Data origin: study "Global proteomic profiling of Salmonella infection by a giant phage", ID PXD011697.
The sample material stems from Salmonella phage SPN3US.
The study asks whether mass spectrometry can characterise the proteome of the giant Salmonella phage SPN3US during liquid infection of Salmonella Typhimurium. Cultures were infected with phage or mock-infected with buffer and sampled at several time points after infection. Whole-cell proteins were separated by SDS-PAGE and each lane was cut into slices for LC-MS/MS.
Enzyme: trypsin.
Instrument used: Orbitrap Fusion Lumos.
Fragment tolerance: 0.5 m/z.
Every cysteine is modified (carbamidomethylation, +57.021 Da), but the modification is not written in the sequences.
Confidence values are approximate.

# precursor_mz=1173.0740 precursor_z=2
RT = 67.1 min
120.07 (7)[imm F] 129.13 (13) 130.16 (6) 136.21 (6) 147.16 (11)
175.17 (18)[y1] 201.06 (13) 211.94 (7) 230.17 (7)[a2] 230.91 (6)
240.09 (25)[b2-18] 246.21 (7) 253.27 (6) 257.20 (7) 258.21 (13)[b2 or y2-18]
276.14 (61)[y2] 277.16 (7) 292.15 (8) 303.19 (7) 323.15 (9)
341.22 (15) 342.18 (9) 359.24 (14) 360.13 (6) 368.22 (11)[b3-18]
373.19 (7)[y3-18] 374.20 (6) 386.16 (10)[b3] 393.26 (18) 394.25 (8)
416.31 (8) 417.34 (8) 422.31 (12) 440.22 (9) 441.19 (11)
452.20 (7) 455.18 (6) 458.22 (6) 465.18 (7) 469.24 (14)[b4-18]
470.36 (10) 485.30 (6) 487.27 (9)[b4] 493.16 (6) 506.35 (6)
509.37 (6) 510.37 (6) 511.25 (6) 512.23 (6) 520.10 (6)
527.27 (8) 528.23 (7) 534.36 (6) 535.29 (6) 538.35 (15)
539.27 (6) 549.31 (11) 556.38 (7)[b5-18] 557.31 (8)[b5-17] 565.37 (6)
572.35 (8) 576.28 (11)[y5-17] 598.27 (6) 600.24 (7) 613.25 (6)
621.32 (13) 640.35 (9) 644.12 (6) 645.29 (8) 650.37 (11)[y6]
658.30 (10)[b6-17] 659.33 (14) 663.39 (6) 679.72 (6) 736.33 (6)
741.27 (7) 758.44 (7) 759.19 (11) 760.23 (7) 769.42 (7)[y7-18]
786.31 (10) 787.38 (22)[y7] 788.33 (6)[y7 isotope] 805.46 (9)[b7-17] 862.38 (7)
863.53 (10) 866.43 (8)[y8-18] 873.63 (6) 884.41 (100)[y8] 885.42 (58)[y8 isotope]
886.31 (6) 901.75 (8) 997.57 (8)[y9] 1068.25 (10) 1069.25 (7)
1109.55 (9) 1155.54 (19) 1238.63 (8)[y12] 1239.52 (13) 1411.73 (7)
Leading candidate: EQQTSTFLGN[+0.9840]GIAIPHGTTDTR, tentative, 40%; alternatively something unlisted, tentative, 60%
Measured neutral mass: 2344.133 Da